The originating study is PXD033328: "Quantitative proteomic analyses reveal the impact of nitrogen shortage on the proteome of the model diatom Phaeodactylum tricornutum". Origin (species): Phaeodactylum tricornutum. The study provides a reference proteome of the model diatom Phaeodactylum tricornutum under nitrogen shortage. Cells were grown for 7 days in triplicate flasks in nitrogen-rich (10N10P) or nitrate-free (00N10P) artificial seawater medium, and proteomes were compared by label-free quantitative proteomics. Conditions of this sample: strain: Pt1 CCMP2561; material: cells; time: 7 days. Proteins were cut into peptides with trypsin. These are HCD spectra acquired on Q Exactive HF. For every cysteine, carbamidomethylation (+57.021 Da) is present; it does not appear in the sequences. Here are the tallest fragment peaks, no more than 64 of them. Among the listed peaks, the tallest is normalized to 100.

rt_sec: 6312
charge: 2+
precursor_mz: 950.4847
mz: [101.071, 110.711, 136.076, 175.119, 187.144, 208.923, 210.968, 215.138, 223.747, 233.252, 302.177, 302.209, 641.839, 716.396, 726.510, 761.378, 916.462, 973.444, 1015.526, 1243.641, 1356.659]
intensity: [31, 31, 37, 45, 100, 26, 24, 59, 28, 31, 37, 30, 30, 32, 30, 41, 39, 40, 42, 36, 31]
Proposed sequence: TIADQQEVVEALLDEAR (probable, 90%)
Modified residues: none; Calculated monoisotopic mass: 1898.9585 Da; Explained intensity: 48%; Bond coverage: 6 of 16; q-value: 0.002; From protein: Uncharacterized protein (PHATRDRAFT_47852, B7G550); Precursor neutral mass: 1898.955 Da; Stretches of unproven order: T1-I2, A3-Q6, E7-V8, E10-A11, L12-A16
Marked peaks: 175.119 = y1 | 716.396 = y6 | 916.462 = y8 | 1015.526 = y9 | 1243.641 = y11 | 215.138 = b2 | 187.144 = a2 | 101.071 = imm(Q)